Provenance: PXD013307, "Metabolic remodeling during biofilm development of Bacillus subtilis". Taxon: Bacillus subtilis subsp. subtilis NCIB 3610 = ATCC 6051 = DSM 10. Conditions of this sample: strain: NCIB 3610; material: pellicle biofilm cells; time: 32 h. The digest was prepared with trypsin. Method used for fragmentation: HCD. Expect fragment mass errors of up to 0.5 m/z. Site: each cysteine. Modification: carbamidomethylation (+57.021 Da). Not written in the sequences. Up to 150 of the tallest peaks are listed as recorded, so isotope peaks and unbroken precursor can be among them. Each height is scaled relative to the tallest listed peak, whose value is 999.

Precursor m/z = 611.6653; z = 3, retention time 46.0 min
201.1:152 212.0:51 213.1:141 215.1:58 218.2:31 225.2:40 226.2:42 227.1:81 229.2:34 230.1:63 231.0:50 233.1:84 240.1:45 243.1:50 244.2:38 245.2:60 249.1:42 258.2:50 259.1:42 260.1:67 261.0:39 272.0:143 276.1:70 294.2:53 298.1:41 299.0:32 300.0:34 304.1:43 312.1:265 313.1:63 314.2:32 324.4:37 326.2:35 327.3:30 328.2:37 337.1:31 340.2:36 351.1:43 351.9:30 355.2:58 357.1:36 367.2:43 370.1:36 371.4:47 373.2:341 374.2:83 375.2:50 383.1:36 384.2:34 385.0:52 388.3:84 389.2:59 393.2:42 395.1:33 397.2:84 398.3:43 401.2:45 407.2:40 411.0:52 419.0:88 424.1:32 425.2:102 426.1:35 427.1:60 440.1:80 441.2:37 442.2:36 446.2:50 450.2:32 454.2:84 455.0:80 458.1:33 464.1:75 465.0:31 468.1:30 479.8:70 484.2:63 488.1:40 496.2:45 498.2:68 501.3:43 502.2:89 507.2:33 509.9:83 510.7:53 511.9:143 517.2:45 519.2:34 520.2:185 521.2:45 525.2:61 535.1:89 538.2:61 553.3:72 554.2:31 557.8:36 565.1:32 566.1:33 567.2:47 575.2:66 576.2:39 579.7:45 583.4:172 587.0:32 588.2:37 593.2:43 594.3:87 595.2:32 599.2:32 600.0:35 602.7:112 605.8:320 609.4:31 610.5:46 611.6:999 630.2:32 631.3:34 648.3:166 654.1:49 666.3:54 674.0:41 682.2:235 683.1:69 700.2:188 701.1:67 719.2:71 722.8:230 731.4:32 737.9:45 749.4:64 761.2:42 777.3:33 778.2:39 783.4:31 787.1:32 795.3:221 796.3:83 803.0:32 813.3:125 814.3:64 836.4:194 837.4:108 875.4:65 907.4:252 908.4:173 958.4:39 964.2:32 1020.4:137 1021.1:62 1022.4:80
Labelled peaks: y2 276.1, y3 373.2, y3 isotope 374.2, y8++ 454.2, y4 520.2, y4 isotope 521.2, y10++ 567.2, precursor-H2O+++ 605.8, y5 648.3, b6 700.2, b6 isotope 701.1, y13++ 722.8, y6 749.4, b7 813.3, b7 isotope 814.3, y7 836.4, y7 isotope 837.4, y8 907.4, y9 1020.4
Best hit: EMKPDVILASTKFPEK
Posterior probability: 0.99
Modifications: none
Molecular formula: C83H137N19O25S
Precursor error: -0.7 ppm
Protein's organism: Bacillus subtilis
Observed mass: 1831.974 Da
Termini: one end was not made by the enzyme
Order not fixed by the main ion series: E1-K3, P4-V6, E15-K16